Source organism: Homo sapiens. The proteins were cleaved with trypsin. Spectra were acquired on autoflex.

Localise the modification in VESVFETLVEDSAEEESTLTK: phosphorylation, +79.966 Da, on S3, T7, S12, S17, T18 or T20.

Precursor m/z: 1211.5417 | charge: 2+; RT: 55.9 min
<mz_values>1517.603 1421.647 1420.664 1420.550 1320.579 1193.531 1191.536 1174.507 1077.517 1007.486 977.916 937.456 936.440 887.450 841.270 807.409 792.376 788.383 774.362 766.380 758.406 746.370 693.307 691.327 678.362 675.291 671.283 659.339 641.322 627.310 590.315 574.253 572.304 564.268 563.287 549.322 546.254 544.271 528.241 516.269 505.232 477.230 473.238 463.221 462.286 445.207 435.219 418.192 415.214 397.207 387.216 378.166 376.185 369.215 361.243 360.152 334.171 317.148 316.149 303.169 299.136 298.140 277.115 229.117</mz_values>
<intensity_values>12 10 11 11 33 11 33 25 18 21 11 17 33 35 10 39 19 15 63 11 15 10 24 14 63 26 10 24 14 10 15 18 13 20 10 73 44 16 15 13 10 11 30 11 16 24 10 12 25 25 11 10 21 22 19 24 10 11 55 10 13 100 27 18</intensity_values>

Modified at S12: VESVFETLVEDS[+79.9663]AEEESTLTK. The signal assigned to b(7) at 792.376 and y(13) at 1517.603 is compatible with S12 and not with T7. The modification must be on S12, not on S17, to fit y(5) at 549.322, y(6) at 678.362 and y(7) at 807.409. Agreement with y(5) at 549.322, y(6) at 678.362 and y(7) at 807.409 is found for S12 but not for T18.

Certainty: 0.99
Interpreted peaks: 298.140 b(3)-H2O; 549.322 y(5); 678.362 y(6); 774.362 b(7)-H2O; 316.149 b(3); 807.409 y(7); 887.450 b(8)-H2O; 1320.579 y(12)-H3PO4; 1191.536 y(11)-H3PO4; 936.440 y(8); 277.115 int FE; 397.207 b(4)-H2O; 415.214 b(4); 360.152 int FET-H2O; 376.185 int VFE; 1007.486 y(9); 361.243 y(3); 792.376 b(7); 229.117 b(2); 544.271 b(5)-H2O; 462.286 y(4); 691.327 b(6); 1517.603 y(13); 477.230 int VFET; 378.166 int FET